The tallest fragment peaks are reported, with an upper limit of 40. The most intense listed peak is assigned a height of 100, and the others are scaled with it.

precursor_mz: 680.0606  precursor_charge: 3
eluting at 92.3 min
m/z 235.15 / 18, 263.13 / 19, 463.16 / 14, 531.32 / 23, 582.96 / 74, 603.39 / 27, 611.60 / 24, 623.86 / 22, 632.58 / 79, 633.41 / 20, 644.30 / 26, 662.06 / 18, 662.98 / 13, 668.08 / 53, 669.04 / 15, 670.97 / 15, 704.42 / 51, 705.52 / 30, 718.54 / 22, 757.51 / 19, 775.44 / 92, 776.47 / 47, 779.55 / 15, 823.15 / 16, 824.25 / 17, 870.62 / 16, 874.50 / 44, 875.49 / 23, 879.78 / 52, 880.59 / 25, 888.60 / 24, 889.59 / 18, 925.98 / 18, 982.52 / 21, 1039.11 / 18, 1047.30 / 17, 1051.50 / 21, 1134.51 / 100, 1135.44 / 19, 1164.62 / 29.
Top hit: YVLSPYTLNLVATPLFVK 90%
PTMs: none
Formula: C100H156N20O25
Calculated mass: 2037.1551 Da
Precursor error: +2.4 ppm
Backbone bonds with an ion: 7 of 17
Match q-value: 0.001
Precursor neutral mass: 2037.160 Da
Annotated peaks: [(235.15, "a2"), (263.13, "b2"), (463.16, "b4"), (582.96, "b10^2"), (603.39, "y5"), (632.58, "b11^2"), (668.08, "b12^2"), (704.42, "y6"), (705.52, "y6 M+1"), (718.54, "b13^2"), (757.51, "y7-H2O"), (775.44, "y7"), (776.47, "y7 M+1"), (779.55, "y14-H2O^2"), (874.50, "y8"), (875.49, "y8 M+1"), (888.60, "y16^2"), (1051.50, "b9"), (1164.62, "b10")]

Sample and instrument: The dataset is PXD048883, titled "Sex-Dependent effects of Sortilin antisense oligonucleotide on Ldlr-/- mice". Organism(s): Mus musculus. Sample conditions: material: aortic arch; genotype: Ldlr knockout; medium: high-fat diet; time: 15 weeks of treatment; treatment: control antisense oligonucleotide (ASO-CT). The proteins had been digested by trypsin. The fragmentation method was CID, and the measurements were made on Orbitrap Fusion Lumos. Fragment tolerance: 0.5 m/z.